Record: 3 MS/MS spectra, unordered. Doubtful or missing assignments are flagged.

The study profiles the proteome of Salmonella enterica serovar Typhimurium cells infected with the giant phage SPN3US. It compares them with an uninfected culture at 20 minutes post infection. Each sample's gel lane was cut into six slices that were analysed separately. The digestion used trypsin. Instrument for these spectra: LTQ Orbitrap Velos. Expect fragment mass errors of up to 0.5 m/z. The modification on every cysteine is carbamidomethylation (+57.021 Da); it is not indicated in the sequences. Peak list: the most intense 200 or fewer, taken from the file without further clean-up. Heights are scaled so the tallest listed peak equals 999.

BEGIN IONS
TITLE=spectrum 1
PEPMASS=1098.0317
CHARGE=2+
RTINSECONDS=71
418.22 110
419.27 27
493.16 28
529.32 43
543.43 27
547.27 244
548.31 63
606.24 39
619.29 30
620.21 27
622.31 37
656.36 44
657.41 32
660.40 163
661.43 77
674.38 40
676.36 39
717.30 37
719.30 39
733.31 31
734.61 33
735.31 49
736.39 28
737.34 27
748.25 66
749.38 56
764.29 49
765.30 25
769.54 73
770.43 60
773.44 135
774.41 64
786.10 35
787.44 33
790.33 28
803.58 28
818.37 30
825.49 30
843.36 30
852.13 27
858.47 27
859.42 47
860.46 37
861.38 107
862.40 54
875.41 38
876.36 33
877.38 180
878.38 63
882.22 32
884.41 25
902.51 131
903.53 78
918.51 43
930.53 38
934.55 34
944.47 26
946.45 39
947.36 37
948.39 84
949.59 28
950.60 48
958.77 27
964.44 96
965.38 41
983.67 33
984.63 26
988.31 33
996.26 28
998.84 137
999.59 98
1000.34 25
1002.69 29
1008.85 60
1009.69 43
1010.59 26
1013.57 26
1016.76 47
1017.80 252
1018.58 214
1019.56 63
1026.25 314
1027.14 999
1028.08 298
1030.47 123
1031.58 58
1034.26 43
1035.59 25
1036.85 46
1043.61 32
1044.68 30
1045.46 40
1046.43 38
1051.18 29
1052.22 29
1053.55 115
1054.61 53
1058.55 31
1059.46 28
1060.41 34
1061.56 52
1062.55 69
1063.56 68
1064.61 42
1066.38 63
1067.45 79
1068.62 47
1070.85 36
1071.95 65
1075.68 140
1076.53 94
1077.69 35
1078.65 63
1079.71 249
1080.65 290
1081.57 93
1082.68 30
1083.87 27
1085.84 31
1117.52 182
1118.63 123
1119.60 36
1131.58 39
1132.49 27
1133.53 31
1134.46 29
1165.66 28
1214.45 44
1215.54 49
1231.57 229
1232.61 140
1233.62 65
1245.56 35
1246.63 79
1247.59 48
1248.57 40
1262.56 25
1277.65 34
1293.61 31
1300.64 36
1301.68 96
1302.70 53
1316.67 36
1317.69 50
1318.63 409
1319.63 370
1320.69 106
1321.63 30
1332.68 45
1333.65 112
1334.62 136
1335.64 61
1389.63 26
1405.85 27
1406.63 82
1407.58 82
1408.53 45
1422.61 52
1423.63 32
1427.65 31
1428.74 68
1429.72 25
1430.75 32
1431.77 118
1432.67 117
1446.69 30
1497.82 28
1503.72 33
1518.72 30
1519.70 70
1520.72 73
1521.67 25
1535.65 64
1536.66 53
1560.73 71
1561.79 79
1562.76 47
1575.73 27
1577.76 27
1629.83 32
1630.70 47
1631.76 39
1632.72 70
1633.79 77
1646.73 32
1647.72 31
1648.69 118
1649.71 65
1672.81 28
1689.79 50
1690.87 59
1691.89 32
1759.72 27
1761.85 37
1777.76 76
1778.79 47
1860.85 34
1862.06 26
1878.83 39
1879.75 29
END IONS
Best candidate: AAP(ox)SYEELSNSQELLETGIK [likely, 70%]
What each peak is: 418.22 = y4; 419.27 = y4 iso1; 547.27 = y5; 548.31 = y5 iso1; 660.40 = y6; 661.43 = y6 iso1; 764.29 = b7; 765.30 = b7 iso1; 773.44 = y7; 774.41 = y7 iso1; 859.42 = b8-H2O; 877.38 = b8; 878.38 = b8 iso1; 902.51 = y8; 903.53 = y8 iso1; 946.45 = b9-H2O; 964.44 = b9; 965.38 = b9 iso1; 1013.57 = y9-NH3; 1027.14 = y18^2+; 1030.47 = y9; 1031.58 = y9 iso1; 1053.55 = y19-H2O^2+; 1060.41 = b10-H2O; 1117.52 = y10; 1118.63 = y10 iso1; 1231.57 = y11; 1232.61 = y11 iso1; 1293.61 = b12; 1300.64 = y12-H2O; 1301.68 = y12-NH3; 1302.70 = y12-NH3 iso1; 1318.63 = y12; 1319.63 = y12 iso1; 1422.61 = b13; 1423.63 = b13 iso1; 1431.77 = y13; 1432.67 = y13 iso1; 1535.65 = b14; 1536.66 = b14 iso1; 1560.73 = y14; 1561.79 = y14 iso1; 1630.70 = b15-H2O; 1648.69 = b15; 1649.71 = b15 iso1; 1672.81 = y15-NH3; 1689.79 = y15; 1690.87 = y15 iso1; 1777.76 = b16; 1778.79 = b16 iso1; 1860.85 = b17-H2O; 1878.83 = b17; 1879.75 = b17 iso1

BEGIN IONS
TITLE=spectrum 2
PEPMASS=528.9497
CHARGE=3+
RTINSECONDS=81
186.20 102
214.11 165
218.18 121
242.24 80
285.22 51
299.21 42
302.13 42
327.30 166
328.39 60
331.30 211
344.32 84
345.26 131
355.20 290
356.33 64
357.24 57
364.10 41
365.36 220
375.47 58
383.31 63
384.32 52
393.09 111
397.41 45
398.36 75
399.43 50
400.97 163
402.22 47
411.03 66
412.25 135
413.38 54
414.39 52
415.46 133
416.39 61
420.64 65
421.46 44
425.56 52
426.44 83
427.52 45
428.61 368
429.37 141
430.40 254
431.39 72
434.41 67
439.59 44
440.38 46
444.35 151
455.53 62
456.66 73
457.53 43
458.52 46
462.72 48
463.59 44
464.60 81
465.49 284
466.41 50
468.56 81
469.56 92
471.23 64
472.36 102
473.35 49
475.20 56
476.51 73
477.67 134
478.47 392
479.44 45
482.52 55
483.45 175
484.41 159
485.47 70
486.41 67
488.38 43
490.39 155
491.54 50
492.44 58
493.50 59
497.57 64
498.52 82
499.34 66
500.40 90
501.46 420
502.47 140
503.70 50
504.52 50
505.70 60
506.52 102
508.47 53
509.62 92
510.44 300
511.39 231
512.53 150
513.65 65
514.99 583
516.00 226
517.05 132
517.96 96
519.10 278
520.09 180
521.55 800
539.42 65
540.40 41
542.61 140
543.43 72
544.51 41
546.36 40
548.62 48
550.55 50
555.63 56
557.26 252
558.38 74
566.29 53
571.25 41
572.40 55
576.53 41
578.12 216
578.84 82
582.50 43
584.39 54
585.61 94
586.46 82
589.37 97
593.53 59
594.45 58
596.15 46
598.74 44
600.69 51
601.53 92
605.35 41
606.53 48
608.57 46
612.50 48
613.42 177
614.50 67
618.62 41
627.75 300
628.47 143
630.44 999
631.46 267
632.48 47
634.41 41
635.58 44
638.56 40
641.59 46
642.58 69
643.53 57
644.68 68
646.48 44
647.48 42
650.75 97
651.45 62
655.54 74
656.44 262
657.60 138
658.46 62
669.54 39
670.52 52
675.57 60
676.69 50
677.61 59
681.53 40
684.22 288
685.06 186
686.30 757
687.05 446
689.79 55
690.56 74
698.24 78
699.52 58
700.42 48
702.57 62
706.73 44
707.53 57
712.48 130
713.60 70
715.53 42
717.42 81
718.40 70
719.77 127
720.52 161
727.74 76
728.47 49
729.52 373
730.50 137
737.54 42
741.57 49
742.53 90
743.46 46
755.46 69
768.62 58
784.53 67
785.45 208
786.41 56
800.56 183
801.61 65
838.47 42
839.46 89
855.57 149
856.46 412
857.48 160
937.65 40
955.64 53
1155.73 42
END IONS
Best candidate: NVALEEQ(deam)AVEAVLAK [very likely, 90%]
Cleavages seen: 11 of 14 | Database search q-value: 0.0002
What each peak is: 186.20 = a2; 214.11 = b2; 218.18 = y2; 285.22 = b3; 331.30 = y3; 365.36 = y7^2+; 398.36 = b4; 400.97 = y8^2+; 428.61 = b8^2+; 430.40 = y4; 431.39 = y4 iso1; 465.49 = y9^2+; 478.47 = b9^2+; 501.46 = y5; 502.47 = y5 iso1; 613.42 = y6-NH3; 614.50 = y6-NH3 iso1; 627.75 = b12^2+; 630.44 = y6; 631.46 = y6 iso1; 656.44 = b6; 657.60 = b6 iso1; 686.30 = y13^2+; 729.52 = y7; 730.50 = y7 iso1; 785.45 = b7; 786.41 = b7 iso1; 800.56 = y8; 801.61 = y8 iso1; 856.46 = b8; 857.48 = b8 iso1

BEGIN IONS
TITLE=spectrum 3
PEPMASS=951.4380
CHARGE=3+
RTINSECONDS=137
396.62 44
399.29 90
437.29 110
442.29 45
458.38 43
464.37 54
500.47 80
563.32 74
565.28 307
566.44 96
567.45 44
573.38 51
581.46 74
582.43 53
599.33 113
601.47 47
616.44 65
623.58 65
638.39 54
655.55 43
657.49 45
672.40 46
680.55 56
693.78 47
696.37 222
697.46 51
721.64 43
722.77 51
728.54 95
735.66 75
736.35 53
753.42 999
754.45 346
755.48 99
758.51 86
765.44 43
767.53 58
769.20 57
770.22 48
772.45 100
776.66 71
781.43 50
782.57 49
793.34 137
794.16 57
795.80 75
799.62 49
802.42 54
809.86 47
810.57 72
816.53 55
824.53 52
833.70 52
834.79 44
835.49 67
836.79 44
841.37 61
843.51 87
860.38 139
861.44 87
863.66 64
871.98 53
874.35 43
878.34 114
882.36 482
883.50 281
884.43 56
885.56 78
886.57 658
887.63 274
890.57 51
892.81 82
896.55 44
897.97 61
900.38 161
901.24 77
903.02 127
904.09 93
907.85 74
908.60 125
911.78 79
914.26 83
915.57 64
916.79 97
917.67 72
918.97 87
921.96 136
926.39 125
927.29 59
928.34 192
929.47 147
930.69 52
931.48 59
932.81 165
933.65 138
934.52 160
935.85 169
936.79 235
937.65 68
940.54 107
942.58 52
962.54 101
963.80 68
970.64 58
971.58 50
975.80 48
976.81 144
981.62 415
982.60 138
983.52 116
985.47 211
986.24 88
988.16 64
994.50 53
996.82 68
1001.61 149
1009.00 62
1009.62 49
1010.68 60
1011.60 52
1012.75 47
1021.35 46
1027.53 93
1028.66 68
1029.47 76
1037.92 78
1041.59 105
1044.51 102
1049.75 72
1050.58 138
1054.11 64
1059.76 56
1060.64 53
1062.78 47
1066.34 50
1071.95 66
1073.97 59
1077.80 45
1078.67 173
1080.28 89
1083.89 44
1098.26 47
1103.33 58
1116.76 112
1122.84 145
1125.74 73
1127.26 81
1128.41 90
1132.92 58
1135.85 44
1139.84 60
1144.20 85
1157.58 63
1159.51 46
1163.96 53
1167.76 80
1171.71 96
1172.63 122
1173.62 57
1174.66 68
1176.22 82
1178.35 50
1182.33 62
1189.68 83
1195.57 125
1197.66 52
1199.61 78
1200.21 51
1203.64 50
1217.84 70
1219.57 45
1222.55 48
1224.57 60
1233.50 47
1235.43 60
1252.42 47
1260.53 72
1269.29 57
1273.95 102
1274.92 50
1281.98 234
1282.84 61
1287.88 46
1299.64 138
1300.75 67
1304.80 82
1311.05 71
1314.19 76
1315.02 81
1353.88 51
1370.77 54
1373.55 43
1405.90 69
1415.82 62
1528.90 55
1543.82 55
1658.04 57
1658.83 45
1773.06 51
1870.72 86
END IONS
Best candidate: EGVITVEDGTGLQDELDVVEGMQFDR as its M+1 isotope [likely, 75%] or EGVITVEDGTGLQ(deam)DELDVVEGMQFDR [long shot, 10%]
What each peak is for the leading candidate: 399.29 = b4; 437.29 = y3; 500.47 = b5; 565.28 = y4; 566.44 = y4 iso1; 599.33 = b6; 696.37 = y5; 697.46 = y5 iso1; 728.54 = b7; 753.42 = y6; 754.45 = y6 iso1; 772.45 = b15^2+; 843.51 = b8; 882.36 = y7; 883.50 = y7 iso1; 886.57 = b17^2+; 900.38 = b9; 901.24 = b9 iso1; 926.39 = y16^2+; 976.81 = y17^2+ or b19-H2O^2+; 981.62 = y8; 982.60 = y8 iso1; 985.47 = b19^2+; 1001.61 = b10; 1078.67 = b21^2+; 1127.26 = y20^2+; 1144.20 = b22^2+; 1167.76 = y21-H2O^2+; 1171.71 = b12; 1195.57 = y10; 1281.98 = b24^2+; 1299.64 = b13; 1300.75 = b13 iso1; 1543.82 = b15